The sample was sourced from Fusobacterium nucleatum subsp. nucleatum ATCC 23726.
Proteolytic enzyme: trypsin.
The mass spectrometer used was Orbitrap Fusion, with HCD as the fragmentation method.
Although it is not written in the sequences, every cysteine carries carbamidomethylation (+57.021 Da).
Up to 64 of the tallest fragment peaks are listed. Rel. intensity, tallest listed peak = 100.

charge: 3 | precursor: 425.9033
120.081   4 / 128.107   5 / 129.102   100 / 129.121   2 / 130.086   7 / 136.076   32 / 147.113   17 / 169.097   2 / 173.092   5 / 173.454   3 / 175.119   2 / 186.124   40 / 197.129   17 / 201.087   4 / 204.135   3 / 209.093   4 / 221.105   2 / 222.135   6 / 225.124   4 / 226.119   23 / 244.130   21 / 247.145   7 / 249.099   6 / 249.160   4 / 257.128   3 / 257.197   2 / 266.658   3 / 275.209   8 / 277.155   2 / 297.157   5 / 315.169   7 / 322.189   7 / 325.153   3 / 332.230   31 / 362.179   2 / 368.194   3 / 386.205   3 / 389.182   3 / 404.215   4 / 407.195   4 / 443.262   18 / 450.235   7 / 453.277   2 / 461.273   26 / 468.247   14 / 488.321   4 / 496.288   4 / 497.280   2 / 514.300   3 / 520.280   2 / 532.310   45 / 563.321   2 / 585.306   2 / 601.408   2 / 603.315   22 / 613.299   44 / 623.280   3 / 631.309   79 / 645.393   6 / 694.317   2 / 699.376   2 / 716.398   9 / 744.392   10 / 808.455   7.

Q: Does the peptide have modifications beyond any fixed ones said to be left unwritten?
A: Yes, list cyclisation to pyroglutamate on the N-terminus.

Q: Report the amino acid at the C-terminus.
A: Residue: lysine (K).

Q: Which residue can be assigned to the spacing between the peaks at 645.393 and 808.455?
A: That is a gap of 163.062, so it matches tyrosine (Y) (residue mass 163.063).

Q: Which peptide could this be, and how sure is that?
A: (pyro)-QLDKYLAEGKK
Confidence: 0.99

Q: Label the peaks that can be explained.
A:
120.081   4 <?> / 128.107   5 <?> / 129.102   100 <y1-H2O> / 129.121   2 <?> / 130.086   7 <y1-NH3> / 136.076   32 <Y immonium> / 147.113   17 <y1> / 169.097   2 <?> / 173.092   5 <internal AE-CO> / 173.454   3 <?> / 175.119   2 <?> / 186.124   40 <internal GK> / 197.129   17 <a2> / 201.087   4 <internal AE> / 204.135   3 <?> / 209.093   4 <?> / 221.105   2 <?> / 222.135   6 <y4-H2O++> / 225.124   4 <b2> / 226.119   23 <?> / 244.130   21 <internal DK> / 247.145   7 <?> / 249.099   6 <?> / 249.160   4 <internal YL-CO> / 257.128   3 <?> / 257.197   2 <y2-H2O> / 266.658   3 <y5++> / 275.209   8 <y2> / 277.155   2 <internal YL> / 297.157   5 <internal EGK-H2O> / 315.169   7 <internal EGK> / 322.189   7 <?> / 325.153   3 <?> / 332.230   31 <y3> / 362.179   2 <?> / 368.194   3 <?> / 386.205   3 <internal AEGK> / 389.182   3 <?> / 404.215   4 <?> / 407.195   4 <internal DKY> / 443.262   18 <y4-H2O> / 450.235   7 <b4-H2O> / 453.277   2 <?> / 461.273   26 <y4> / 468.247   14 <b4> / 488.321   4 <?> / 496.288   4 <?> / 497.280   2 <?> / 514.300   3 <y5-H2O> / 520.280   2 <internal LDKY> / 532.310   45 <y5> / 563.321   2 <?> / 585.306   2 <?> / 601.408   2 <?> / 603.315   22 <a5> / 613.299   44 <b5-H2O> / 623.280   3 <?> / 631.309   79 <b5> / 645.393   6 <y6> / 694.317   2 <?> / 699.376   2 <?> / 716.398   9 <a6> / 744.392   10 <b6> / 808.455   7 <y7>.

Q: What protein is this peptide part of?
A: 2-hydroxyglutaryl-CoA dehydratase D-component (hgdB, D5RC19), residues 21 to 31.

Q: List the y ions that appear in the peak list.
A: y1, y2, y3, y4, y5, y6 and y7.